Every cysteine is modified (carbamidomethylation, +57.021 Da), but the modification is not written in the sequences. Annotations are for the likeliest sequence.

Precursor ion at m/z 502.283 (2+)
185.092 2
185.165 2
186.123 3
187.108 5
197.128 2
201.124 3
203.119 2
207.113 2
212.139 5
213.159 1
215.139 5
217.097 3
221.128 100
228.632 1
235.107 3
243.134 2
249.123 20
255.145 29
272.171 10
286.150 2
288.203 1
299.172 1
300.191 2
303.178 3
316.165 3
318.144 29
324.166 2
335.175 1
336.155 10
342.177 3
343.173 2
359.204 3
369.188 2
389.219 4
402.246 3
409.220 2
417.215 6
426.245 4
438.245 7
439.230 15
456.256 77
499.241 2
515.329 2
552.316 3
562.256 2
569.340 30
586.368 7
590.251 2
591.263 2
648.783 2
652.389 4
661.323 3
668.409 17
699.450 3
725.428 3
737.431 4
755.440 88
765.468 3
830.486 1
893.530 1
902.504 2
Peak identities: {"a2": 221.128, "y7": 755.440, "y4": 456.256, "y5": 569.340, "b3-H2O": 318.144, "y2-NH3": 255.145, "b2": 249.123, "y6": 668.409, "y4-NH3": 439.230, "b3": 336.155, "y2": 272.171, "y4-H2O": 438.245, "b4-H2O": 417.215, "int SV": 187.108, "y7-H2O": 737.431, "y3-NH3": 342.177, "int FS": 235.107, "y5-NH3": 552.316, "y3": 359.204, "int FS-H2O": 217.097, "y8": 902.504, "int FS-CO": 207.113, "int VI-CO": 185.165, "int SVI": 300.191, "int PS": 185.092, "y4^2+": 228.632, "int VI": 213.159}
Best hit: TFSVIPSPR [confident]
Calculated monoisotopic mass: 1002.5498 Da | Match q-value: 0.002 | Neutral mass: 1002.551 Da | Specificity: one end was not made by the enzyme

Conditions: Organism of origin: Leishmania mexicana MHOM/GT/2001/U1103. Conditions of this sample: strain: MHOM/GT/2001/U1103 Cas9 T7; material: flagellar skeletons (axonemes) of promastigotes; genotype: parental (Cas9 T7); extract: detergent- and salt-insoluble flagellar skeleton fraction. The digesting enzyme was trypsin. Instrument = Q Exactive; fragmentation = HCD.